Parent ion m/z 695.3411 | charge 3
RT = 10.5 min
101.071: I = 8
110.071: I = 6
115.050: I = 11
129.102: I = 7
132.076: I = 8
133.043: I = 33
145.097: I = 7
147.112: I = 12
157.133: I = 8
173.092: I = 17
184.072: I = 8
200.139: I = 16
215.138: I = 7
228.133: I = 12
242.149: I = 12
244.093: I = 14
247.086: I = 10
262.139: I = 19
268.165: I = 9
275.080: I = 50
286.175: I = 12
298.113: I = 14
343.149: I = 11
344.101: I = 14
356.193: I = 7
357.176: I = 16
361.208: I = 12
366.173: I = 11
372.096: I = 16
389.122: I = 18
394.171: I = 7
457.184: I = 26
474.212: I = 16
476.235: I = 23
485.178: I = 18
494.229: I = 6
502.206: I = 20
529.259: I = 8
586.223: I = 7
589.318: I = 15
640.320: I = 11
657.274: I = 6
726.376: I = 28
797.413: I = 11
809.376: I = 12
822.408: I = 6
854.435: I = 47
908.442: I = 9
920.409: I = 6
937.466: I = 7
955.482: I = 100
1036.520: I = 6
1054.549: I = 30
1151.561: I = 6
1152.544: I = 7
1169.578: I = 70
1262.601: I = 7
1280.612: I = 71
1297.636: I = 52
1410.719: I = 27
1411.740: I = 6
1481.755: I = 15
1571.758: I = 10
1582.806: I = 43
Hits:
- GGC(+57.02)NITAIQDVTGAHIDVDK | secure
Mods: carbamidomethylation on C3
Formula: C86H142N26O32S
Calculated monoisotopic mass: 2083.0004 Da
Matched intensity: 84%
Bond coverage: 18 of 19
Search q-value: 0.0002
Annotated peaks:
m/z 101.07: immonium Q
m/z 110.07: immonium H
m/z 115.05: b_2
m/z 129.10: y_1-H2O
m/z 133.04: immonium C(cam)
m/z 145.10: TA-CO internal
m/z 147.11: y_1
m/z 173.09: TA internal
m/z 200.14: NI-CO internal
m/z 215.14: IT internal
m/z 228.13: NI internal
m/z 242.15: IQ internal
m/z 244.09: QD internal
m/z 247.09: a_3
m/z 262.14: y_2
m/z 268.17: ITA-H2O internal
m/z 275.08: b_3
m/z 286.18: ITA internal
m/z 357.18: IQD internal
m/z 361.21: y_3
m/z 366.17: HID internal
m/z 372.10: b_4-NH3
m/z 389.12: b_4
m/z 474.21: a_5
m/z 476.24: y_4
m/z 485.18: b_5-NH3
m/z 502.21: b_5
m/z 586.22: b_6-NH3
m/z 589.32: y_5
m/z 640.32: y_12-H2O²⁺
m/z 726.38: y_6
m/z 797.41: y_7
m/z 854.44: y_8
m/z 937.47: y_9-H2O
m/z 955.48: y_9
m/z 1054.55: y_10
m/z 1151.56: y_11-H2O
m/z 1152.54: y_11-NH3
m/z 1169.58: y_11
m/z 1280.61: y_12-NH3
m/z 1297.64: y_12
m/z 1410.72: y_13
m/z 1481.76: y_14
m/z 1582.81: y_15

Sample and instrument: Experimental condition: material: cells. Digestion was done with trypsin. Analysis was carried out on Orbitrap Fusion Lumos.